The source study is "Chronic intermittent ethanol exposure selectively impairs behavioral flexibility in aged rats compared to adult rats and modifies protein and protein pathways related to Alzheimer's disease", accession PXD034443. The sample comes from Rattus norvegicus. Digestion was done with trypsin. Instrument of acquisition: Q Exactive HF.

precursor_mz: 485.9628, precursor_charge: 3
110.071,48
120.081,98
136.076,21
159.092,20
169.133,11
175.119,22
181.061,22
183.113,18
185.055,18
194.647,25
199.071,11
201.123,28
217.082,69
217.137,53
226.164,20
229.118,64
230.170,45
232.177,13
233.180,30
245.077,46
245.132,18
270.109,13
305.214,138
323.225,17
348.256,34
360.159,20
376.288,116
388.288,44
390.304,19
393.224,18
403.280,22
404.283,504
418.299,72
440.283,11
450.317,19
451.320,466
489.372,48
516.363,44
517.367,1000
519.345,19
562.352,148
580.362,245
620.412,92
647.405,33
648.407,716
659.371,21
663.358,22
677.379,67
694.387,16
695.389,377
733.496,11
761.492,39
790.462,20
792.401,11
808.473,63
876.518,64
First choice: (tmtpro)-VLMLDEK(tmtpro) (0.99)
Elemental formula: C53[13C]14H116N10[15N]4O18S; Bonds covered: 6 of 6; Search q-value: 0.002; From protein: Glycine amidinotransferase, mitochondrial (Gatm, P50442); Species: Rattus norvegicus; Specificity: one end was not made by the enzyme
Peak labels: int LD-CO at 201.123, int DE-CO at 217.082, int LM-CO at 217.137, y_1^2 at 226.164, int LD at 229.118, int DE at 245.077, int LM at 245.132, cleaved tag at 305.214, int MLD at 360.159, a_1 at 376.288, b_1 at 404.283, y_1 at 451.320, a_2 at 489.372, b_2 at 517.367, y_2-H2O at 562.352, y_2 at 580.362, a_3 at 620.412, b_3 at 648.407, y_3-H2O at 677.379, y_3 at 695.389, a_4 at 733.496, b_4 at 761.492, y_4-H2O at 790.462, y_4 at 808.473, b_5 at 876.518